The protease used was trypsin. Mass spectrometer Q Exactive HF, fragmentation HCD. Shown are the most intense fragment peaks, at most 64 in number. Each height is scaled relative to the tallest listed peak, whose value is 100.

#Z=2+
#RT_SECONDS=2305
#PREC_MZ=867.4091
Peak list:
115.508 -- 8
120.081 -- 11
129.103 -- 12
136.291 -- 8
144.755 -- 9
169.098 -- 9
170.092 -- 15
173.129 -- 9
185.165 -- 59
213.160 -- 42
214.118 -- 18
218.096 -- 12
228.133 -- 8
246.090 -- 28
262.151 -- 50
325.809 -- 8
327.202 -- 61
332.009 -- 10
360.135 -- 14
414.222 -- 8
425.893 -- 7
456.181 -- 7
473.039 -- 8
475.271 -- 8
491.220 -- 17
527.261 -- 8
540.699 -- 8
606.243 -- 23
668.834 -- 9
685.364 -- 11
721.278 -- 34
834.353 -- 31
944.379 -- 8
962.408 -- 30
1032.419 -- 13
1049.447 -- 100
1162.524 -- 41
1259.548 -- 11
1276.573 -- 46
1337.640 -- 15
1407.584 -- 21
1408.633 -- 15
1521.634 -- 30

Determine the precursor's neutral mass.
1732.804 Da, found by subtracting 1.00728 from the m/z and multiplying the difference by 2.

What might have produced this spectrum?
IVNMNLSQLDDNDSR - 99%

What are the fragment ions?
m/z 185.165: a2
m/z 213.160: b2
m/z 214.118: internal VN
m/z 218.096: internal NM-CO
m/z 228.133: internal NL
m/z 246.090: internal NM
m/z 262.151: y2
m/z 327.202: b3
m/z 360.135: internal NMN
m/z 491.220: y4
m/z 606.243: y5
m/z 685.364: b6
m/z 721.278: y6
m/z 834.353: y7
m/z 962.408: y8
m/z 1032.419: y9-NH3
m/z 1049.447: y9
m/z 1162.524: y10
m/z 1259.548: y11-NH3
m/z 1276.573: y11
m/z 1521.634: y13

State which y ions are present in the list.
y2, y4, y5, y6, y7, y8, y9, y10, y11 and y13.